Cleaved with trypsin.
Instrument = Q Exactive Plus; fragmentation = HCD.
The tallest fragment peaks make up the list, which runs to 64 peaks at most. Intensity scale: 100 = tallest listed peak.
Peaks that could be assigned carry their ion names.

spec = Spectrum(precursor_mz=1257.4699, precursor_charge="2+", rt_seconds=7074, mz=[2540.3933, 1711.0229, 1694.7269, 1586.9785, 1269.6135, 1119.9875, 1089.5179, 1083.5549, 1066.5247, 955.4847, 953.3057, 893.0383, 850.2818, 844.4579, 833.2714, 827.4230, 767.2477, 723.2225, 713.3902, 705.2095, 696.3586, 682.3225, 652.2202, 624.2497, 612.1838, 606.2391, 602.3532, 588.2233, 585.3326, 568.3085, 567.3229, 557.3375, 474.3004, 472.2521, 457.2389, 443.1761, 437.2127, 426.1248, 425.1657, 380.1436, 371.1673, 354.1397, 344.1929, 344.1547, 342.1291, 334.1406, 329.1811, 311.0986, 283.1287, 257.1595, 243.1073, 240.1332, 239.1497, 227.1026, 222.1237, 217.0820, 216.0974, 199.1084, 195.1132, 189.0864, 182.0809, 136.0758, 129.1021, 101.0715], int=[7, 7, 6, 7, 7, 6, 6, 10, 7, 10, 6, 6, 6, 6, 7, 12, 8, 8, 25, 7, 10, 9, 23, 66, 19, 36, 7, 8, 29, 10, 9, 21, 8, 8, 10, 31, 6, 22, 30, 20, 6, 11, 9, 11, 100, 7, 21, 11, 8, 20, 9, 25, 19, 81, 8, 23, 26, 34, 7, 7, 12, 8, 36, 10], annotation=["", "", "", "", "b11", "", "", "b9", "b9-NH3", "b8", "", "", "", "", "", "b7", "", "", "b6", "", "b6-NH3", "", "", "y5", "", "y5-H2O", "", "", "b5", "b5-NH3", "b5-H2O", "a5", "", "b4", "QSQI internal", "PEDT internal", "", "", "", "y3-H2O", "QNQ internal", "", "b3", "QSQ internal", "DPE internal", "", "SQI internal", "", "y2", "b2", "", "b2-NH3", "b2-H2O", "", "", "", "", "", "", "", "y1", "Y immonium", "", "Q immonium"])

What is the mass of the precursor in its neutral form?
2512.925 Da, from (m/z − 1.00728) × 2.

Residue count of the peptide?
The peptide has 21 residues.

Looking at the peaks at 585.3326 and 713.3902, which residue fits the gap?
The gap is 128.0576, which matches glutamine (Q), residue mass 128.0586.

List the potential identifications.
#1 KQSQIQNQQGEDS(+79.97)GS(+79.97)DPEDTY [98%]

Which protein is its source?
DNA ligase 1 (LIG1, P18858), residues 899 to 919.

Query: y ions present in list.
y1, y2 and y5.

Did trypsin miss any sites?
n = 1; after K1.

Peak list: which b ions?
b2, b3, b4, b5, b6, b7, b8, b9 and b11.